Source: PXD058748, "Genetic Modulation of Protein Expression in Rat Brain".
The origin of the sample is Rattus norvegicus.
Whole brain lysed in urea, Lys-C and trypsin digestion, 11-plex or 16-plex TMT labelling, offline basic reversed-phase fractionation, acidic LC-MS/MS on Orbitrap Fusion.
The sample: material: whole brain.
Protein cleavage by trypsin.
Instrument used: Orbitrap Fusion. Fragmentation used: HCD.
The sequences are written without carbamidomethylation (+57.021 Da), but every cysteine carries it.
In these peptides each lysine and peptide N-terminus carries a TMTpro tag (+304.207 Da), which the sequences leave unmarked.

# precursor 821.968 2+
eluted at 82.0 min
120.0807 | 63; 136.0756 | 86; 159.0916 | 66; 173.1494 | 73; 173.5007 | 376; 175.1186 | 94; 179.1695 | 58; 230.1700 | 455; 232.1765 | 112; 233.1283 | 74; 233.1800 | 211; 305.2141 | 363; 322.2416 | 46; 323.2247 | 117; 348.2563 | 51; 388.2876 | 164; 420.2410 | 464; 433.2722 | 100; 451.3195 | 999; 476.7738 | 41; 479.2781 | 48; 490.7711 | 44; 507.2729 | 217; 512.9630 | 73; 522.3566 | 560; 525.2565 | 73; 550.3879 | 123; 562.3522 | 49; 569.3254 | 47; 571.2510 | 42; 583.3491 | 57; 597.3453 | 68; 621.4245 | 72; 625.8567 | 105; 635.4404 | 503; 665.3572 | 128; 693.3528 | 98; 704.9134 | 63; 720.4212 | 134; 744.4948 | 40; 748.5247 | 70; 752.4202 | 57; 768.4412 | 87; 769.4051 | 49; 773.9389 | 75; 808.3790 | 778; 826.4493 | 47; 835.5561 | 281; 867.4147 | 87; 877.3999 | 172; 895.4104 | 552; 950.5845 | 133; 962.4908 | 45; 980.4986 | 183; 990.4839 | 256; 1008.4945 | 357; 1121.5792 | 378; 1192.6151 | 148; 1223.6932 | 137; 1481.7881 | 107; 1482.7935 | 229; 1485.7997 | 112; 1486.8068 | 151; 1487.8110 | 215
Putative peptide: DSWDSILAK
Conf.: 0.99
Modifications: only the fixed ones | Molecular formula: C62[13C]14H121N13[15N]4O22 | Explained intensity: 62% | Cleavages seen: 8 of 8 | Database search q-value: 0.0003
Annotation: 159.0916: imm(W); 305.2141: intact tag; 420.2410: b1; 451.3195: y1; 479.2781: a2; 507.2729: b2; 522.3566: y2; 635.4404: y3; 665.3572: a3; 693.3528: b3; 748.5247: y4; 808.3790: b4; 835.5561: y5; 867.4147: a5; 877.3999: b5-H2O; 895.4104: b5; 950.5845: y6; 980.4986: a6; 990.4839: b6-H2O; 1008.4945: b6; 1121.5792: b7; 1192.6151: b8; 1223.6932: y8